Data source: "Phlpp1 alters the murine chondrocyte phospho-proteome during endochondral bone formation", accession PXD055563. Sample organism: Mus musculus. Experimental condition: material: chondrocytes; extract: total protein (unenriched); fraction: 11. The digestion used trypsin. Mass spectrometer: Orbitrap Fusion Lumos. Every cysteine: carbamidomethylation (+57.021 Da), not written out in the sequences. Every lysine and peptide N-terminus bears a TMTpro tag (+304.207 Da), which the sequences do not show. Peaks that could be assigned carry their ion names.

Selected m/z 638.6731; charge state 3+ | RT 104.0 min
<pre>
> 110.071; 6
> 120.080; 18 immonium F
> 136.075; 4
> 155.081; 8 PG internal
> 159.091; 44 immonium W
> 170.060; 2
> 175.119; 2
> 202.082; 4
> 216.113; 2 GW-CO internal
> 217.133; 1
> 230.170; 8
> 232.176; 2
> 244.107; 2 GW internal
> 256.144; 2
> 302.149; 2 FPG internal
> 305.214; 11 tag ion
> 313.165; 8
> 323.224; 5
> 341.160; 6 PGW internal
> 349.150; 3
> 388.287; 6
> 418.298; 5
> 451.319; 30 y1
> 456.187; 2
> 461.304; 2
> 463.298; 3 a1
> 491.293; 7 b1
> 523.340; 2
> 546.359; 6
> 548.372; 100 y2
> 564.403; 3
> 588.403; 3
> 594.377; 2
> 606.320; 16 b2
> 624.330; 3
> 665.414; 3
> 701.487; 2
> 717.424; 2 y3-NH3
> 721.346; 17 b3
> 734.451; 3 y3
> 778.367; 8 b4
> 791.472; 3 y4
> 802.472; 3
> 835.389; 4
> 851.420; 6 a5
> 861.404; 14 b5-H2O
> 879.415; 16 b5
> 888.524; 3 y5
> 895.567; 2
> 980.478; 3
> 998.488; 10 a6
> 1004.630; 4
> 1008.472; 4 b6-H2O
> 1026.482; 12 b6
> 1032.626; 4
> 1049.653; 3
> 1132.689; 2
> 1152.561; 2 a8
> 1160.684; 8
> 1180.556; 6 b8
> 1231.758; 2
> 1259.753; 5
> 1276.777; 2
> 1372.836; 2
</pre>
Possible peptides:
#1 WDN[+0.9840]GTFPGWPK - 0.99
Modifications: deamidation on N3 | Formula: C79[13C]14H130N16[15N]4O23 | Calculated monoisotopic mass: 1912.9969 Da | Explained intensity: 73% | Bonds covered: 10 of 10 | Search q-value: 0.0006 | From protein: Splicing factor 3A subunit 3 (Sf3a3, Q9D554) | Precursor neutral mass: 1912.997 Da